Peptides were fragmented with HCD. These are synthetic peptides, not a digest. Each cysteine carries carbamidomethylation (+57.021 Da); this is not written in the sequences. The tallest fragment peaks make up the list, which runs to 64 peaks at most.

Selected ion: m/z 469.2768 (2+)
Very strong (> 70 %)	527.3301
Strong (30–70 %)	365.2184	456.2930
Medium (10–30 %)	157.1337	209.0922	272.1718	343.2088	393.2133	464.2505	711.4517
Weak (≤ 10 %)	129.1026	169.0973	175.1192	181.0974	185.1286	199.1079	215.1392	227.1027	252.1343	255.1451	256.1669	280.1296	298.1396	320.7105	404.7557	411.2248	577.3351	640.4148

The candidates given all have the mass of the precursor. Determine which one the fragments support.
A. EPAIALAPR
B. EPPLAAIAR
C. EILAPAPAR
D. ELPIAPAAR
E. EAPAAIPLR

Option A. Looking at matched b and y ions, we get 12 for A, 4 for B, 3 for C, 2 for D and 5 for E.

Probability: 99%
Assigned peaks: 157.1337: internal-AI-28 | 169.0973: internal-PA | 175.1192: y1 | 185.1286: internal-AI | 199.1079: a2 | 209.0922: b2-18 | 227.1027: b2 | 255.1451: y2-17 | 256.1669: internal-AIA | 272.1718: y2 | 280.1296: b3-18 | 298.1396: b3 | 320.7105: y6^2 | 343.2088: y3 | 393.2133: b4-18 | 404.7557: y8^2 | 411.2248: b4 | 456.2930: y4 | 464.2505: b5-18 | 527.3301: y5 | 577.3351: b6-18 | 640.4148: y6 | 711.4517: y7